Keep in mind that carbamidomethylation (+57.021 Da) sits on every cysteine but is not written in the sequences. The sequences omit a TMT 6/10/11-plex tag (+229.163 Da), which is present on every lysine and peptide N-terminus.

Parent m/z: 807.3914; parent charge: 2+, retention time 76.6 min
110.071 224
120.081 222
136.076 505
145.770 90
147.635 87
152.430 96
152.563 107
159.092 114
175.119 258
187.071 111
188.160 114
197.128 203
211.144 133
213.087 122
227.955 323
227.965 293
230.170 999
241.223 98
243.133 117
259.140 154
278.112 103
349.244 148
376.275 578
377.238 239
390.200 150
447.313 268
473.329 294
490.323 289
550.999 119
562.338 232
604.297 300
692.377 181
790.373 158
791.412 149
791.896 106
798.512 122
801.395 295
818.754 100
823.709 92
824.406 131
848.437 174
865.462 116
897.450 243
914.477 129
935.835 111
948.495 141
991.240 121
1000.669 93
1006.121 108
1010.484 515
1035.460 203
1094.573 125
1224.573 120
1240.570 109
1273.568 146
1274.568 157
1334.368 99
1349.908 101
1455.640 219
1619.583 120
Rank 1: CVDWMGGVGFTR
Chance of being right: 90%
Modifications: only the fixed ones
Formula: C68[13C]4H109N18[15N]O19S2
Calculated mass: 1612.7693 Da
Backbone bonds with an ion: 5 of 11
Peaks accounted for: 120.081 is immonium F, 159.092 is immonium W, 175.119 is y1, 230.170 is cleaved tag, 259.140 is y2-17, 390.200 is b1, 604.297 is b3, 790.373 is b4, 824.406 is y8, 1010.484 is y9, 1035.460 is b7, 1224.573 is y11

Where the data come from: The sample under study is from Drosophila melanogaster. Sample conditions: material: embryos; time: 18-24 h after egg laying; extract: anti-HA immunoprecipitation; mixed conditions: BRWD3-HA IP and Oregon-R control IP, 3 replicates each. The enzyme used for digestion was trypsin. Peptides were fragmented with HCD and the spectra were recorded on Orbitrap Fusion.